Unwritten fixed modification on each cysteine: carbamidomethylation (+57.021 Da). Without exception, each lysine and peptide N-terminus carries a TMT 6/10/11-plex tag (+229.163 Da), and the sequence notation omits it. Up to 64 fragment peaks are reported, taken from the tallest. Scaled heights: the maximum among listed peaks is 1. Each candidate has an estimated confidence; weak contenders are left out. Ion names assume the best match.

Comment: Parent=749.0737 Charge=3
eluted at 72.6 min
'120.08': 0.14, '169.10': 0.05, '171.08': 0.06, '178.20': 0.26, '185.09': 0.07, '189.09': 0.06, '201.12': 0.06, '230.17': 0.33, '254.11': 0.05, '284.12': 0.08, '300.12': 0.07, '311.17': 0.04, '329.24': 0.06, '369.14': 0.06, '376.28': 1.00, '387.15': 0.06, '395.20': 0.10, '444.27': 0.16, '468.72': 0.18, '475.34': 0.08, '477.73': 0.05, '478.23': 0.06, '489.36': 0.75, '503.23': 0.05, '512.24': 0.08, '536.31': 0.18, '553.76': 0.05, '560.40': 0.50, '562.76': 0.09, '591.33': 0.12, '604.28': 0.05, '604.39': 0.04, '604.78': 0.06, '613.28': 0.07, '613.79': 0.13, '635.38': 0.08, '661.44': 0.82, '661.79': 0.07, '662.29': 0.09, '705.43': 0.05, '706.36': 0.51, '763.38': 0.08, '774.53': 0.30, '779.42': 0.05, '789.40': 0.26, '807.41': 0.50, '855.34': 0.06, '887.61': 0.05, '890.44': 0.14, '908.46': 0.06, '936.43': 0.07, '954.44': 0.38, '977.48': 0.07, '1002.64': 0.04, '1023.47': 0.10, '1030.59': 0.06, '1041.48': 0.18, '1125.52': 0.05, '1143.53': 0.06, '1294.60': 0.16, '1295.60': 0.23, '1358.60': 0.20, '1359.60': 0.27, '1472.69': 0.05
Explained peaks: y1 = 376.28, y2 = 489.36, y3 = 560.40, y4 = 661.44, y5 = 774.53, y6 = 887.61, y7 = 1002.64, b1 = 329.24, b2 = 444.27, b3 = 591.33, b4 = 706.36, b5 = 807.41, b6 = 954.44, b7 = 1041.48, b10 = 1358.60, b5-H2O = 789.40, b6-CH4SO = 890.44, b6-H2O = 936.43, b7-CH4SO = 977.48, b7-H2O = 1023.47, b10-CH4SO = 1294.60, a5 = 779.42, int(ST-H2O) = 171.08, int(ST) = 189.09, Imm-F = 120.08, cleaved tag = 230.17, b10-CH4SO iso1 = 1295.60, b10 iso1 = 1359.60
Rank 1: VDFDTM(+15.99)STTDLLTALK (near certain)
Elemental formula: C93[13C]8H167N19[15N]2O33S
Calculated monoisotopic mass: 2244.1965 Da
Precursor error: +1.2 ppm
Share of listed intensity explained: 73%
Bonds covered: 14 of 15
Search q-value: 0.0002
From protein: UDP-glucuronosyltransferase (Ugt2b1, Q8R084)
Location: 416-431
Residues the ladder does not order: none

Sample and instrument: The biological material was derived from Mus musculus. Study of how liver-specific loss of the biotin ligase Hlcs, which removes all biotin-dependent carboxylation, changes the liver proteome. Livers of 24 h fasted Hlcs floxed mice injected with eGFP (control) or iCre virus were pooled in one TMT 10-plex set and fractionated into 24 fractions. Conditions of this sample: run type: fraction series; material: liver; genotype: Hlcs floxed; time: 24 h fasted; tmt mix: eGFP-injected control and iCre-injected Hlcs liver knockout; fraction: 10. Proteins were proteolysed with trypsin. Instrument: Orbitrap Fusion Lumos (fragmentation by HCD).